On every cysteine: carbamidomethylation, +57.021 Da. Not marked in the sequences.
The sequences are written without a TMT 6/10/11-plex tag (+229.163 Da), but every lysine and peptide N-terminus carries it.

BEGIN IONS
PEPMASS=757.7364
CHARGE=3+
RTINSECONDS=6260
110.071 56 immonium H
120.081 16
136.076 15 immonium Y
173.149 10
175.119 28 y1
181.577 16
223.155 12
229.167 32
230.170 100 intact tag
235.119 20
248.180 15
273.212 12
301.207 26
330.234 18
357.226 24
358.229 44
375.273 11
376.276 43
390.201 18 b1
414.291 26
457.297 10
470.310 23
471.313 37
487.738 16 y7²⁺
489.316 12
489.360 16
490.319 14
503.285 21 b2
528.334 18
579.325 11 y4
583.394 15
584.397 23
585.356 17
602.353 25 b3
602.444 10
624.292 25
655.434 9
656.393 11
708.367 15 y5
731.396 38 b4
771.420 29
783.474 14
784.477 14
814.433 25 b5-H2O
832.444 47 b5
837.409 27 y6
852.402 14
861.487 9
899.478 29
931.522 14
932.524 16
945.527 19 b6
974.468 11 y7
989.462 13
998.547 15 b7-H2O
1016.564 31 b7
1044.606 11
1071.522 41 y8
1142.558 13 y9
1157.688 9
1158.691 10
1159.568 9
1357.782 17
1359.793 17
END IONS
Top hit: CLVETLALAPHEEYIQR
ID confidence: high, 99%
Mods: only the fixed ones | Chemical formula: C98[13C]4H164N25[15N]O30S | Theoretical neutral mass: 2270.1932 Da | Error: -2.6 ppm | Taxon: Mus musculus
Looks chimeric with: QLIAELENK (2+, m/z 758.46): 376.276: y1; 471.313: b2; 490.319: y2; 584.397: b3; 655.434: b4; 784.477: b5; 861.487: y5; 932.524: y6; 1158.691: y8

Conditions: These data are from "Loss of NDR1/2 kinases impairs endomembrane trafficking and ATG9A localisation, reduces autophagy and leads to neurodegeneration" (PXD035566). Source organism: Mus musculus. The sample: strain: C57BL/6J background; material: hippocampus; time: postnatal day 20; extract: total proteome (phospho-enrichment flow-through), high-pH reversed-phase fraction; tmt mix: 5 control and 5 Ndr1/2 double knockout hippocampi; fraction: high-pH fraction 4. Proteins were proteolysed with trypsin. The peptide ions were fragmented by HCD; the mass spectrometer was Orbitrap Eclipse.